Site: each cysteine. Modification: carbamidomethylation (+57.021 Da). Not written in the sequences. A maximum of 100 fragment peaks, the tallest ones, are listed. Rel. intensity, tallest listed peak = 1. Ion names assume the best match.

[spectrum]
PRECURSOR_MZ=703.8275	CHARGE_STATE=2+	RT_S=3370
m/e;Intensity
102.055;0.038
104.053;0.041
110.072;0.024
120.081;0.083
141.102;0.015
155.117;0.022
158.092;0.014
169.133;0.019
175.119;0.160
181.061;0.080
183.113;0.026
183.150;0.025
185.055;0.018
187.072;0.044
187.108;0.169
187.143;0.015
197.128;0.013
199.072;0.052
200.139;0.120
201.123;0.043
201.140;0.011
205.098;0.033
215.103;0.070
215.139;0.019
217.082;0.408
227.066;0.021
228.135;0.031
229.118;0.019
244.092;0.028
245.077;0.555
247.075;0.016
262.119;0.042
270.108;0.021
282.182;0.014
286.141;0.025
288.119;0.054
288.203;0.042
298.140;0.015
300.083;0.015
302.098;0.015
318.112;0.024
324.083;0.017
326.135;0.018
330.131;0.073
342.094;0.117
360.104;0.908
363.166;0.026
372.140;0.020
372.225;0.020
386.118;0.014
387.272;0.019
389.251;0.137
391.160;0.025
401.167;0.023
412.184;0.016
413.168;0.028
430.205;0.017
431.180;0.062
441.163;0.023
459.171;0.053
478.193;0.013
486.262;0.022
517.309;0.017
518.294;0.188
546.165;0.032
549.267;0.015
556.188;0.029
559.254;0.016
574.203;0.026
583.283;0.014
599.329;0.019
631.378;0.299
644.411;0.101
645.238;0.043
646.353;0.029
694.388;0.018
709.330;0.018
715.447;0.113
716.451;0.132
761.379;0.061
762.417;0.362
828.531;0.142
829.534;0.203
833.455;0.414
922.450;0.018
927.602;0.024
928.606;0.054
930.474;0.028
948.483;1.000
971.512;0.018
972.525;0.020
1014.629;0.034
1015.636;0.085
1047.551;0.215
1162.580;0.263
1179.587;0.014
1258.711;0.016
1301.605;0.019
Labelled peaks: {"102.06": "imm. E", "104.05": "imm. M", "158.09": "y1-NH3", "175.12": "y1", "187.07": "DA internal", "187.11": "DV-CO internal", "187.14": "TL-CO internal", "197.13": "TL-H2O internal", "215.10": "DV internal", "215.14": "TL internal", "217.08": "a2", "227.07": "b2-H2O", "245.08": "b2", "286.14": "VDA internal", "288.20": "y2", "318.11": "DAM internal", "330.13": "DVD internal", "342.09": "b3-H2O", "360.10": "b3", "372.23": "y3-NH3", "389.25": "y3", "401.17": "DVDA internal", "431.18": "a4", "441.16": "b4-H2O", "459.17": "b4", "518.29": "y4", "556.19": "b5-H2O", "574.20": "b5", "631.38": "y5", "645.24": "b6", "762.42": "y6", "833.46": "y7", "930.47": "y8-H2O", "948.48": "y8", "1047.55": "y9", "1162.58": "y10"}
Candidate sequences:
1. DEDVDAMLETLR	0.99
Modified residues: none | Elemental formula: C57H95N15O24S | Theoretical neutral mass: 1405.6395 Da | Error: +0.7 ppm | Cleavages seen: 10 of 11 | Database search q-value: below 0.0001 | Protein match: Trigger factor (tig, Q7N0L2) | Protein positions: 134-145 | Measured neutral mass: 1405.640 Da | Stretches of unproven order: D1-E2
Further peaks fit a co-eluting peptide: FGGESVLAGSIIVR (2+), giving b2 205.10, b3 262.12, y3 387.27, b4 391.16, b5 478.19, y6 644.41, y7 715.45, b8 761.38, y8 828.53, y9 927.60, y10 1014.63

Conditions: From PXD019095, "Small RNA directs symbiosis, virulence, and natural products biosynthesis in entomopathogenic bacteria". Sample species: Photorhabdus laumondii. Cleaved with trypsin. Mass spectrometer: Q Exactive.